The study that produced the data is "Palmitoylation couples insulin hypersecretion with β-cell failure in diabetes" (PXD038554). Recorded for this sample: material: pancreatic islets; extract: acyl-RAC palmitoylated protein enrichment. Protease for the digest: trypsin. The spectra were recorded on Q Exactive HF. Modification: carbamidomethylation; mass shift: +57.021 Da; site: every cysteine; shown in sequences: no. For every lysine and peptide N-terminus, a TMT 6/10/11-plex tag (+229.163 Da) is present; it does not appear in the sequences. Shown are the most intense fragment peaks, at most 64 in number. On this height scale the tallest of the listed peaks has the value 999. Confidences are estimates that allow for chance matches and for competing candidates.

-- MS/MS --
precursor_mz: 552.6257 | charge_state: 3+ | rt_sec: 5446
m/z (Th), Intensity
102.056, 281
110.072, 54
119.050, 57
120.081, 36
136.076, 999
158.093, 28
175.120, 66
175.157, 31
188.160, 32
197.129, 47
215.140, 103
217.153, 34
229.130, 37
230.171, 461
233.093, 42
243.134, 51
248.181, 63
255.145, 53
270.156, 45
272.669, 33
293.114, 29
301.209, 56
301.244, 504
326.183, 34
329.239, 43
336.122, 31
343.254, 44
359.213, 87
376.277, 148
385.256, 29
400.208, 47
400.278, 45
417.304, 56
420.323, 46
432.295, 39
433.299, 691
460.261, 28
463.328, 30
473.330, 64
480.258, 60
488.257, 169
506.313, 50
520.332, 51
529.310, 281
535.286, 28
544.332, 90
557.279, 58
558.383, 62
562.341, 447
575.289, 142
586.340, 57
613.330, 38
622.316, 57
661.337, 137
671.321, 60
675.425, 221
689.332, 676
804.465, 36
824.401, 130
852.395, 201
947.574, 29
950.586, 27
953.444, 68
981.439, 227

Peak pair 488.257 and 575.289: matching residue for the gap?
Difference 87.032, in line with serine (S) (residue mass 87.032).

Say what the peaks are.
y1+ +K 376.28, y2+ +G 433.30, y2++ 217.15, y3+ +E 562.34, y4+ +L 675.43, y5+ +E 804.47, b1+ +E 359.21, b2+ +E 488.26, b3+ +S 575.29, b4+ +N 689.33, b5+ +Y 852.40, b6+ +E 981.44, y3-H2O+ 544.33, y3-H2O++ 272.67, b3-H2O+ 557.28, b4-H2O+ 671.32, a2+ 460.26, a4+ 661.34, a5+ 824.40, a6+ 953.44, int EL-CO 215.14, int EL 243.13, int YE 293.11, E immonium 102.06, Y immonium 136.08, intact tag 230.17

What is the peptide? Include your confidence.
EESNYELEGK
Certainty: firm

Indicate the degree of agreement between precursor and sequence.
Calculated m/z: 552.6225; error: +5.8 ppm.

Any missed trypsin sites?
Zero missed sites.

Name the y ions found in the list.
y1, y2, y3, y4 and y5.

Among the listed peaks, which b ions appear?
b1, b2, b3, b4, b5 and b6.